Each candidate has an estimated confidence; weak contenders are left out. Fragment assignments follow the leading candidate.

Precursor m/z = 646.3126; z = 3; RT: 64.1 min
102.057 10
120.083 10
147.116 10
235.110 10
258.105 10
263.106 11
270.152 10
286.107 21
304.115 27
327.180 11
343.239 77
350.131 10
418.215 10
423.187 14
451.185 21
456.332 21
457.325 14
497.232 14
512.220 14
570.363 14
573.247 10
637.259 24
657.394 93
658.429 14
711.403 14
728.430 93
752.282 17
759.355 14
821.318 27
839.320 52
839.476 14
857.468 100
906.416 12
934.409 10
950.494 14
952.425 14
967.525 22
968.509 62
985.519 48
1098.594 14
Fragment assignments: 857.468 y8+; 657.394 y6+; 728.430 y7+; 343.239 y3+; 968.509 y9-NH3+; 839.320 b7+; 985.519 y9+; 821.318 b7-H2O+; 304.115 b3+; 637.259 b5+; 967.525 y9-H2O+; 456.332 y4+; 286.107 b3-H2O+; 451.185 b4+; 752.282 b6+; 839.476 y8-H2O+; 952.425 b8+; 570.363 y5+; 711.403 y7-NH3+; 1098.594 y10+; 423.187 a4+; 263.106 int DF; 102.057 immonium E; 120.083 immonium F; 235.110 int DF-CO; 258.105 int QE; 350.131 int SDF; 934.409 b8-H2O+; 147.116 y1+
First choice: TSDFWDSLQEASNLPVK (99%)
Modifications: none | Molecular formula: C86H129N21O30 | Precursor mass error: -2.8 ppm | Cleavages seen: 13 of 16 | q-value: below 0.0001 | Order not fixed by the main ion series: T1-D3, P15-V16

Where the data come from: Protein digestion was performed with trypsin.